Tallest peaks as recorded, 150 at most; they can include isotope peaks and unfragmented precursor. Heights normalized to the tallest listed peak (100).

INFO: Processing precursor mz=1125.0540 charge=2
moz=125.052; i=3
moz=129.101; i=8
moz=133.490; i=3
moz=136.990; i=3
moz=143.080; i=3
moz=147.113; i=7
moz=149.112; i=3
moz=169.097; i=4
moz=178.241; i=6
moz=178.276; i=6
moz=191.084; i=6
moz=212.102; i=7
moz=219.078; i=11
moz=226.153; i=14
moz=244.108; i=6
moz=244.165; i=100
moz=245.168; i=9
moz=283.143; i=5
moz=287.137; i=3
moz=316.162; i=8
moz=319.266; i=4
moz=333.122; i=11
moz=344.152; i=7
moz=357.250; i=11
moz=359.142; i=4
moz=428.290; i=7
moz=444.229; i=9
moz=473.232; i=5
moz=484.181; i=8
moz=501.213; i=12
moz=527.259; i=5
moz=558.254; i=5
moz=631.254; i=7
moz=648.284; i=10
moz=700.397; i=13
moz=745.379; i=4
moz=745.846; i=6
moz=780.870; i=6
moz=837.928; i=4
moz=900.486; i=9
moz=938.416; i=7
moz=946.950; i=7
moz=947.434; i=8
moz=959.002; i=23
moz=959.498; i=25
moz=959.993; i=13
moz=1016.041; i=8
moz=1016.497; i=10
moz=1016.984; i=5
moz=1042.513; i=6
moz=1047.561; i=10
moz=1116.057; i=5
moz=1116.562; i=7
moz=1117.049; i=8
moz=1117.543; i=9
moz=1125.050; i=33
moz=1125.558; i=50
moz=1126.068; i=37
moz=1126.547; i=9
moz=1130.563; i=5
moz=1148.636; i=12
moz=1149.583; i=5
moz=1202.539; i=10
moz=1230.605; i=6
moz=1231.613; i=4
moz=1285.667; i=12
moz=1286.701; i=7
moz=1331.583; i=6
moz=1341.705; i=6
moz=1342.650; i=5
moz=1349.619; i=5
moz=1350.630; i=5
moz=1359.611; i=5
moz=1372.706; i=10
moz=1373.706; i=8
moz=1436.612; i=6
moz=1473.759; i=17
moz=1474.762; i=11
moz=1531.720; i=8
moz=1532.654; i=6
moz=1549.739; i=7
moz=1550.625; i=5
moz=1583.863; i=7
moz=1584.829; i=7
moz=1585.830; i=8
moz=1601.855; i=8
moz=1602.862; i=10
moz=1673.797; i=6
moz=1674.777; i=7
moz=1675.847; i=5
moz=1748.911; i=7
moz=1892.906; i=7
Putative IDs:
1. SMNPAFQTSHTFSIGSQALPK (99%)
Elemental formula: C99H153N27O31S | Error: -0.5 ppm | Matched intensity: 71% | Specificity: one end was not made by the enzyme | Order taken from the database: S1-M2, P4-A5, G15-Q17
Fragment assignments: 129.101: y1-H2O, 147.113: y1, 169.097: int(PA), 191.084: a2, 212.102: int(NP), 219.078: b2, 226.153: y2-H2O, 244.165: y2, 245.168: y2 13C, 283.143: int(NPA), 287.137: int(SQA), 333.122: b3, 357.250: y3, 428.290: y4, 484.181: b5-NH3, 501.213: b5, 631.254: b6-NH3, 648.284: b6, 700.397: y7, 938.416: b18-NH3++, 946.950: b18++, 959.002: y18++, 959.498: y18++ 13C, 959.993: y18++ 13C2, 1116.057: prec-H2O++, 1116.562: prec-H2O++ 13C, 1125.050: prec++, 1125.558: prec++ 13C, 1126.068: prec++ 13C2, 1148.636: y11, 1202.539: b11, 1285.667: y12, 1331.583: b12-H2O, 1349.619: b12, 1350.630: b12 13C, 1372.706: y13, 1373.706: y13 13C, 1436.612: b13, 1473.759: y14, 1474.762: y14 13C, 1531.720: b14-H2O, 1532.654: b14-NH3, 1549.739: b14, 1584.829: y15-NH3, 1585.830: y15-NH3 13C, 1601.855: y15, 1602.862: y15 13C, 1748.911: y16

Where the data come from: Yeast (Saccharomyces cerevisiae) strains expressing HA-tagged Tom40 or a Tom40-18 variant were compared with a pdr5-deletion strain carrying the empty p426-ADH vector, four replicates each. The design likely probes proteins associated with the mitochondrial outer membrane translocase Tom40. Sample conditions: organism: Saccharomyces cerevisiae. The digest was prepared with trypsin. Fragmentation technique: HCD.